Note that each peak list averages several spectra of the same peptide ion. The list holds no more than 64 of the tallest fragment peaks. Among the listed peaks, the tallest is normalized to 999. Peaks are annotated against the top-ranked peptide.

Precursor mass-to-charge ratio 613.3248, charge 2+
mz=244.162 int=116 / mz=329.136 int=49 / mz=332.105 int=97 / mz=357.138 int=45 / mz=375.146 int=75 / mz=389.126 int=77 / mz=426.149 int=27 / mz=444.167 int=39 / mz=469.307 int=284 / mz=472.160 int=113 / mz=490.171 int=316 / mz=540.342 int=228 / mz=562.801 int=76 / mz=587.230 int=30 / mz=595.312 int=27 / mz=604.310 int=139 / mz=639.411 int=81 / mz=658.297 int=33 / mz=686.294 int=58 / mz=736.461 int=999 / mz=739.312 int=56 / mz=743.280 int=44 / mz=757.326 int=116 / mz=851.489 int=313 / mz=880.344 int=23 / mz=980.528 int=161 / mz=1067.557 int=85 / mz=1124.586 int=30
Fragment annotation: 244.162 = y2, 332.105 = int(SED), 357.138 = b4-H2O, 375.146 = b4, 389.126 = int(GSED), 469.307 = y4, 472.160 = b5-H2O, 490.171 = b5, 540.342 = y5, 604.310 = precursor-H2O(2+), 639.411 = y6, 658.297 = a7, 686.294 = b7, 736.461 = y7, 739.312 = b8-H2O, 757.326 = b8, 851.489 = y8, 980.528 = y9, 1067.557 = y10, 1124.586 = y11
Peptide matches: {"TGSEDPVAPKPK": 0.99}
Mods: none | Formula: C53H88N14O19 | Theoretical neutral mass: 1224.6350 Da | Matched intensity: 92% | Bond coverage: 9 of 11 | Stretches of unproven order: P9-K10, P11-K12

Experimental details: Organism(s): Zea mays. Peptides were fragmented with CID.